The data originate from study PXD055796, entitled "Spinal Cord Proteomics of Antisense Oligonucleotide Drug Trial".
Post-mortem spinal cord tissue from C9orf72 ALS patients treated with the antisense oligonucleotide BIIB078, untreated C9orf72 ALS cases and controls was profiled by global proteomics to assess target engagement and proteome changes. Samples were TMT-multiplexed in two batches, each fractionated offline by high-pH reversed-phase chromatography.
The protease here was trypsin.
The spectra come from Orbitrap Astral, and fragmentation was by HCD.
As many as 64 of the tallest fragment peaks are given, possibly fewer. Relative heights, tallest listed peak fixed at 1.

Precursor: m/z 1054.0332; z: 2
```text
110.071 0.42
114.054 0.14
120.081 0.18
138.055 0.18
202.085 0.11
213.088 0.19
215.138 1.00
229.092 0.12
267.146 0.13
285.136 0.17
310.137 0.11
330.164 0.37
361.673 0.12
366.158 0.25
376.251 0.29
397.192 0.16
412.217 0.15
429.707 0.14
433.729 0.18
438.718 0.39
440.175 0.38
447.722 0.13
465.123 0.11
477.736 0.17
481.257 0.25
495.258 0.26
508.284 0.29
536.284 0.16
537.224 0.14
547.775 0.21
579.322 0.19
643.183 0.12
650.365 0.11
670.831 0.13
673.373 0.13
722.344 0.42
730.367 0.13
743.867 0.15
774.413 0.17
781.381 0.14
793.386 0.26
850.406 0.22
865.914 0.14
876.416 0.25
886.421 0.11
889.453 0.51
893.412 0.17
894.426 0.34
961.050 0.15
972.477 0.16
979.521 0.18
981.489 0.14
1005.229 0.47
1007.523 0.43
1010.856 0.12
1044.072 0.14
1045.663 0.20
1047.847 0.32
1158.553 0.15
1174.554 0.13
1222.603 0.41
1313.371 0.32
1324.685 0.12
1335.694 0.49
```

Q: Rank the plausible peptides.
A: [+304.2071]-AC[+57.0215]ADATLSQITNNIDPV
Probability correct: 0.99
Alternative assignments: none

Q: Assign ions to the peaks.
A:
215.138 y2
330.164 y3
376.251 b1
536.284 b2
722.344 b4
793.386 b5
894.426 b6
1007.523 b7
1222.603 b9
1335.694 b10
876.416 b6-H2O
508.284 a2
579.322 a3
979.521 a7

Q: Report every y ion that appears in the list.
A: y2 and y3.

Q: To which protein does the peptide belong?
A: Guanine nucleotide-binding protein G(I)/G(S)/G(T) subunit beta-1 (GNB1, P62873), residues 24 to 40.